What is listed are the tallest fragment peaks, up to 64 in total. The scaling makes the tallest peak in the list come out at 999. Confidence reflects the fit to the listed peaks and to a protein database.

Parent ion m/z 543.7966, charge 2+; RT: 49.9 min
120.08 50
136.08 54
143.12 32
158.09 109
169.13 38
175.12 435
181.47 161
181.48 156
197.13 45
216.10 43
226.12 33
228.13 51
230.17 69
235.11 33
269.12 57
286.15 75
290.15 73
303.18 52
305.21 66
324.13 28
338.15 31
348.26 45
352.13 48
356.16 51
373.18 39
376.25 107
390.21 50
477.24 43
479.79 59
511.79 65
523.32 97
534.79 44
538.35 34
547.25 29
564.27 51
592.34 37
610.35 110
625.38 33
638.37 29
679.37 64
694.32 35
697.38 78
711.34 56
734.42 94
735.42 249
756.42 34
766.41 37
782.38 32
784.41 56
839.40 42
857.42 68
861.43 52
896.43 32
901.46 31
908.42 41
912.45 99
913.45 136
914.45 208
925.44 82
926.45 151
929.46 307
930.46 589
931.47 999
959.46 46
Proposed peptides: {"(tmtpro)-AFSSSQR": "99%"}
Mass error: -0.3 ppm; Taxon: Mus musculus
Peaks accounted for:
120.08: immonium F
158.09: y1-NH3
175.12: y1
286.15: y2-NH3
303.18: y2
305.21: cleaved tag
348.26: a1
373.18: y3-NH3
376.25: b1
390.21: y3
477.24: y4
523.32: b2
534.79: prec-H2O^2
547.25: y5-NH3
564.27: y5
592.34: b3-H2O
610.35: b3
679.37: b4-H2O
694.32: y6-NH3
697.38: b4
711.34: y6
756.42: a5
766.41: b5-H2O
784.41: b5

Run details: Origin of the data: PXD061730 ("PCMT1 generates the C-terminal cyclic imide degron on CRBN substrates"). Species in the dataset: Homo sapiens and Mus musculus. The sample: run type: fraction series; material: hippocampus; tmt channels: wild type and Crbn knockout mice (4 each); fraction: 10. Proteolytic enzyme: trypsin. Instrument: Orbitrap Eclipse; fragmentation: HCD.